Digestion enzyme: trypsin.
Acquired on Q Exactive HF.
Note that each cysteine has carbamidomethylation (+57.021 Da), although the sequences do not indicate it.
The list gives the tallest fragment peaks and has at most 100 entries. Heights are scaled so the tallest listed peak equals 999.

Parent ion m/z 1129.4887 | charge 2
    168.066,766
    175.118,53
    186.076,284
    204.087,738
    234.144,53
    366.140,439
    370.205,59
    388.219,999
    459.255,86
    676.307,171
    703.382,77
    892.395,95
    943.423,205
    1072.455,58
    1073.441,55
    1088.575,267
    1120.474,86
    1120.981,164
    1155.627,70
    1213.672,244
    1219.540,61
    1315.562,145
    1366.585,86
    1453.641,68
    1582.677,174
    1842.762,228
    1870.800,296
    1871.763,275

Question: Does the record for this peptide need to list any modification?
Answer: Negative.

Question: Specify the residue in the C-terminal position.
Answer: The residue is lysine (K).

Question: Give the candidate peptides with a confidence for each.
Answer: INHCRFDEFFSEGCAPGSK, 99%

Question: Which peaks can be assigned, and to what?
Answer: 234.144 = y2, 370.205 = y4-18, 388.219 = y4, 459.255 = y5, 676.307 = y7, 892.395 = y9, 943.423 = b7, 1072.455 = b8, 1120.474 = parent-18(2+), 1120.981 = parent-17(2+), 1219.540 = b9, 1315.562 = y12, 1366.585 = b10, 1453.641 = b11, 1582.677 = b12, 1842.762 = a15, 1870.800 = b15

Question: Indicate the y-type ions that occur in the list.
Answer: y2, y4, y5, y7, y9 and y12.